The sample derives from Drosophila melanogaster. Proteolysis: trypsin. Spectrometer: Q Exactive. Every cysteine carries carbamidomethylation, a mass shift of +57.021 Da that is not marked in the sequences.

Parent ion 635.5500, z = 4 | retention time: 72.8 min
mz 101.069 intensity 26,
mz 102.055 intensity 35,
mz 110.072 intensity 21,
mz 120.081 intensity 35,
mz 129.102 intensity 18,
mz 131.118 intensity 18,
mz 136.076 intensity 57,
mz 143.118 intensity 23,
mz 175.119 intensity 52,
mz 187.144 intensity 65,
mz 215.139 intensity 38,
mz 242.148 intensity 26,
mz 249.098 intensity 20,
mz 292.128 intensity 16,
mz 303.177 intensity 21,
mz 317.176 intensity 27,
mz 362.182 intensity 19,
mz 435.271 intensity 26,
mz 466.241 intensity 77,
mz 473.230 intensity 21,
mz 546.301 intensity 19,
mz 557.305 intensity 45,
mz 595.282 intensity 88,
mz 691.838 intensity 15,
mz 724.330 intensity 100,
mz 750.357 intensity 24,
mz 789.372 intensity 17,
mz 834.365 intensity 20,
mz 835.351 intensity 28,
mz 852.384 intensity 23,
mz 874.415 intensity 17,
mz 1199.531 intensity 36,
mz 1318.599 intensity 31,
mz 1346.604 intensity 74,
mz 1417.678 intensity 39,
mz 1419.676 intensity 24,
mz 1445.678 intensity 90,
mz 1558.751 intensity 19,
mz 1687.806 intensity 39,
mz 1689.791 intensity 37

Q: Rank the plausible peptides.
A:
- LQQFFNHHM[+15.9949]FVLEQEEYQR	98%

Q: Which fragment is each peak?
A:
y1 175.119
y2 303.177
y3 466.241
y4 595.282
y5 724.330
y6 852.384
b2 242.148
b9 1199.531
b10 1346.604
b11 1445.678
b12 1558.751
b13 1687.806
y6-H2O 834.365
y6-NH3 835.351
a11 1417.678
int(YQ) 292.128
Imm-E 102.055
Imm-H 110.072
Imm-F 120.081
Imm-Y 136.076

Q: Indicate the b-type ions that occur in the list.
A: b2, b9, b10, b11, b12 and b13.

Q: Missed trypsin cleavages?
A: No, none.

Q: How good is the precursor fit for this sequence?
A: The m/z should be 635.5510 in theory, so the error is -1.6 ppm.